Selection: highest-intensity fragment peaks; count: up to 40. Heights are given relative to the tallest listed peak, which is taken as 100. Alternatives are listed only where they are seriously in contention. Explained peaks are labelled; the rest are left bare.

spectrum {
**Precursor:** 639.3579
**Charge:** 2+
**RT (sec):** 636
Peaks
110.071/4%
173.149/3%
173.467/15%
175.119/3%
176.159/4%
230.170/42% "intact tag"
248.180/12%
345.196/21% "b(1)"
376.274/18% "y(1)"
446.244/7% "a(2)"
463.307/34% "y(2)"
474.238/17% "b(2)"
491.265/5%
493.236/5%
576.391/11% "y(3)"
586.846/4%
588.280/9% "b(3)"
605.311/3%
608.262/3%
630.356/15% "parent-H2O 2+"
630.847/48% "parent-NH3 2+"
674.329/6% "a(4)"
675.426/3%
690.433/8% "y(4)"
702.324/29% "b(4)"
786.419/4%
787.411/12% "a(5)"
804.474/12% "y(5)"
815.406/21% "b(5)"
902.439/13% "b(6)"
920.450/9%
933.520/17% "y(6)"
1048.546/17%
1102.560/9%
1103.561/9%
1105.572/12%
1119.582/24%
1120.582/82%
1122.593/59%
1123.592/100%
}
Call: (tmt)-DENNISK(tmt) - secure
PTMs: a TMT 6/10/11-plex tag on the N-terminus and a TMT 6/10/11-plex tag on K7; Theoretical neutral mass: 1276.7029 Da; Precursor error: -1.3 ppm; Explained intensity: 47%; Backbone bonds with an ion: 6 of 6; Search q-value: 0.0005; Source protein: RRM domain-containing protein (CTHT_0061980, G0SE06); Location: 135-141; Taxon: Chaetomium thermophilum; Precursor neutral mass: 1276.701 Da; Order taken from the database: none

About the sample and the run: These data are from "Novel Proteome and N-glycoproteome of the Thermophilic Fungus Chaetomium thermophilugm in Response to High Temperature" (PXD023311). Sample: Thermochaetoides thermophila. The sample: strain: CGMCC 3.17990; material: mycelium; medium: CCM medium; time: 3 days growth; temperature: 30, 50 and 55 °C mixed in one TMT set; fraction: 5. Digestion enzyme: trypsin. The instrument was Q Exactive Plus, and the fragmentation method was HCD.